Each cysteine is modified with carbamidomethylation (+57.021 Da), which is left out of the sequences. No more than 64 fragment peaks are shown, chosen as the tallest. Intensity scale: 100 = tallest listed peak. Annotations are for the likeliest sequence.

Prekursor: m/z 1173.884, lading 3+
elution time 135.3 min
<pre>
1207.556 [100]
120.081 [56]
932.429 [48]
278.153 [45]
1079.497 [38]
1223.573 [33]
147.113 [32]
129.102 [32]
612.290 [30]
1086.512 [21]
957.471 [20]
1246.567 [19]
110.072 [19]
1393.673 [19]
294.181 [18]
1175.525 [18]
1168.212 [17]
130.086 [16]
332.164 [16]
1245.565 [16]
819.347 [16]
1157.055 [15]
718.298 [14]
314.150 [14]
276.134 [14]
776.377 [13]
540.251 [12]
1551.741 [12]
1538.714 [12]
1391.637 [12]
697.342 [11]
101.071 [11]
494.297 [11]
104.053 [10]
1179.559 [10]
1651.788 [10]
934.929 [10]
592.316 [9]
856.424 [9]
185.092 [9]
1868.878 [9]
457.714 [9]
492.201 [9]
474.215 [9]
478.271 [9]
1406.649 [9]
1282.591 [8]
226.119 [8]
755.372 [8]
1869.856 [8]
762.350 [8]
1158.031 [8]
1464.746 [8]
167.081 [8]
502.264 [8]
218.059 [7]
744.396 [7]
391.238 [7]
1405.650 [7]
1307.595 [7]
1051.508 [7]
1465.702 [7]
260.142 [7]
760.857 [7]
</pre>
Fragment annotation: imm(Q) 101.071, imm(M) 104.053, imm(H) 110.072, imm(F) 120.081, y1-H2O 129.102, y1-NH3 130.086, y1 147.113, int. PS-H2O 167.081, int. PS 185.092, int. QP 226.119, y2-H2O 260.142, int. FQ 276.134, y2 278.153, int. SIM 332.164, y3 391.238, b7-H2O(2+) 457.714, y4 478.271, b3 492.201, int. PSFIG 502.264, b8(2+) 540.251, y5 592.316, y10(2+) 612.290, y12(2+) 697.342, b5 718.298, y6 755.372, b12-H2O(2+) 760.857, y14(2+) 776.377, b6 819.347, y7 856.424, b7 932.429, y17(2+) 934.929, y8 957.471, a8 1051.508, b8 1079.497, y9 1086.512, y21(2+) 1157.055, precursor-NH3(3+) 1168.212, a9 1179.559, b9 1207.556, y10 1223.573, b11 1391.637, y12 1393.673, b12 1538.714, y14 1551.741, b13 1651.788
Candidate peptides:
#1 (fo)-FRCPETLFQPSFIGMESAGIHETTYNSIMK [good, 85%]
Formula: C156H235N39O48S3 | Calculated mass: 3518.6309 Da | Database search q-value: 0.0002 | Order not shown by the fragments: F1-C3, P4-E5, P10-S11, G14-E16, S17-A18, G19-I20

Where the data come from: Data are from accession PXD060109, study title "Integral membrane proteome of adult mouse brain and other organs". The material is from Mus musculus. Experimental condition: genotype: wild type; material: skeletal muscle; extract: integral membrane fraction (carbonate-extracted); time: adult. The proteins were cleaved with trypsin.